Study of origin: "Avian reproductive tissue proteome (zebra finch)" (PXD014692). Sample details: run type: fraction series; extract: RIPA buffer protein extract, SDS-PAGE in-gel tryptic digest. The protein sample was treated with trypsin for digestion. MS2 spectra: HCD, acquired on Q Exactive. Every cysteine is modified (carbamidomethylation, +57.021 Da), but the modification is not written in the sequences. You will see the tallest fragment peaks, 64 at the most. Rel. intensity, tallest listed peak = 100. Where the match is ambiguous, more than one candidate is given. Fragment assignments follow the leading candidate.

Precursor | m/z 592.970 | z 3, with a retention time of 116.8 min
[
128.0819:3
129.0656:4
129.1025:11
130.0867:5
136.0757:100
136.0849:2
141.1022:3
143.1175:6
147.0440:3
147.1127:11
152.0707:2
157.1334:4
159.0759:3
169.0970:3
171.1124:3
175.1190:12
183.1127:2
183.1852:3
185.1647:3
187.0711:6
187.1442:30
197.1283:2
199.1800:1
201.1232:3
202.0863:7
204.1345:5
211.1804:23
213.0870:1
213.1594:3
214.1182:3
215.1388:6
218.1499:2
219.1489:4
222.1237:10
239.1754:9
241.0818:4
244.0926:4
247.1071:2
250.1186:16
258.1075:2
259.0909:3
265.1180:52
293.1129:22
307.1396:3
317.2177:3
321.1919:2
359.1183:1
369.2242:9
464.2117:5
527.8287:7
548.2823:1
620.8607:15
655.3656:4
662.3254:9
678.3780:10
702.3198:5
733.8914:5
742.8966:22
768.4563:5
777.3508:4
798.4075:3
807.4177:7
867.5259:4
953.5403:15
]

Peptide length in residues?
15 amino acid residues.

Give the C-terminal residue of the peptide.
Residue: arginine (R).

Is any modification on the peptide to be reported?
No.

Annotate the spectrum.
ion	m/z
y1	175.1190
y3	369.2242
y9 2+	527.8287
y11 2+	620.8607
y12 2+	678.3780
y13 2+	742.8966
y14 2+	807.4177
b2	293.1129
y5-NH3	655.3656
y6-NH3	768.4563
y7-NH3	867.5259
y13-H2O 2+	733.8914
y14-H2O 2+	798.4075
a2	265.1180
int GI-CO	143.1175
int GE-CO	159.0759
int GI	171.1124
int IV-CO	185.1647
int GE	187.0711
int IV	213.1594
int EE-H2O	241.0818
int GEG	244.0926
int EE	259.0909
int DGEG	359.1183
imm(Y)	136.0757

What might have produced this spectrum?
YEEDGEGIVLFRPPR, 99%

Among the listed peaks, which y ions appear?
y1, y3, y9, y11, y12, y13 and y14.